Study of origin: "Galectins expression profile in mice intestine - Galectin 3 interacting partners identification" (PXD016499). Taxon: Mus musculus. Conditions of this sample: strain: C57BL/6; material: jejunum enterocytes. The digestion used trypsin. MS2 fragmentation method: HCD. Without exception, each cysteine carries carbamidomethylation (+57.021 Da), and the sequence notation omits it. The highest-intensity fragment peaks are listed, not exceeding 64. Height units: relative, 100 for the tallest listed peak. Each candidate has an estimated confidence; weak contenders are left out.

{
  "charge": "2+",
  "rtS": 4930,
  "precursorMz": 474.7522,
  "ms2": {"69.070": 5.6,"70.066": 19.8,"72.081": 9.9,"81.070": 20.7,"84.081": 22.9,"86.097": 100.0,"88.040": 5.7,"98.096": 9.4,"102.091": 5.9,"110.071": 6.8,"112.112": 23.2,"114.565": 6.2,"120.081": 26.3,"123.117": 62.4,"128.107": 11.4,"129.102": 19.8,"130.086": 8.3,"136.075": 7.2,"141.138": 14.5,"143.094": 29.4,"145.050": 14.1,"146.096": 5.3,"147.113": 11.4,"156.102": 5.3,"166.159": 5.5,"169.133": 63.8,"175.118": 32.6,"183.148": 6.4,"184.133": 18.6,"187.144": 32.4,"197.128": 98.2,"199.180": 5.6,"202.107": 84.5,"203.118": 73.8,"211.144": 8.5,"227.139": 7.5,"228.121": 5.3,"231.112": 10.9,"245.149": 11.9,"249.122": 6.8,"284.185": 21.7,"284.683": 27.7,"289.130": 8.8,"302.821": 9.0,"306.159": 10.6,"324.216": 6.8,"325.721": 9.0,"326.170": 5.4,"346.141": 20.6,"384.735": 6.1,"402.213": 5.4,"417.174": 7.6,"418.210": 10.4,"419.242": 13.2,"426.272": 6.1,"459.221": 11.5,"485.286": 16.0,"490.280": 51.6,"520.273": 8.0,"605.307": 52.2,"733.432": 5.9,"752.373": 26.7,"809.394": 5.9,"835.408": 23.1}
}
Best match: [Delta:H(2)C(2)]-IGFDAIMR
Probability correct: 80%
Lower-ranked matches: none in contention
Precursor neutral mass: 947.490 Da
What each peak is: immonium L/I (86.10); b2 (197.13); a2 (169.13); y5 (605.31); y4 (490.28); y1 (175.12); y6 (752.37); immonium F (120.08); a1 (112.11); y3 (419.24); b4 (459.22); y2 (306.16); y2-NH3 (289.13); y7 (809.39); immonium D (88.04); y3-NH3 (402.21)